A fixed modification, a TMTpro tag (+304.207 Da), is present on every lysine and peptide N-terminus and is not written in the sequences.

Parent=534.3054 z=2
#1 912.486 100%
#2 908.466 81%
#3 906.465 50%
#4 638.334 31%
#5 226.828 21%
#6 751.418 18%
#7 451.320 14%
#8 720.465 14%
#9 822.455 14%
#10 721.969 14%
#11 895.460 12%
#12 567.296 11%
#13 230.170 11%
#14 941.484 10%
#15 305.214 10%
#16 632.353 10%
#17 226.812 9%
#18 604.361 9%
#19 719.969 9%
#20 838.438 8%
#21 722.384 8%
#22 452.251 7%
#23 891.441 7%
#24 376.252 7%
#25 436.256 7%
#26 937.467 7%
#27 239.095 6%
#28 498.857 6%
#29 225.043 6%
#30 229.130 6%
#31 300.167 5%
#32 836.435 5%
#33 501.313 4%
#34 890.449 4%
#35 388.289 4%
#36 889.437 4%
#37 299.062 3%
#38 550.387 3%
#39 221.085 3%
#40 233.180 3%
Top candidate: MMALAAR
Probability correct: 0.99
Matched intensity: 20% | Backbone bonds with an ion: 5 of 6 | Observed mass: 1066.596 Da | Residues the ladder does not order: A6-R7
Annotation:
m/z 501.313: y5
m/z 632.353: y6 +M
m/z 436.256: b1 +M
m/z 567.296: b2 +M
m/z 638.334: b3 +A
m/z 751.418: b4 +L
m/z 822.455: b5 +A
m/z 229.130: y2-17
m/z 300.167: y3-17
m/z 305.214: whole tag

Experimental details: The protein sample was treated with trypsin for digestion. Note that the instrument was Orbitrap Fusion Lumos.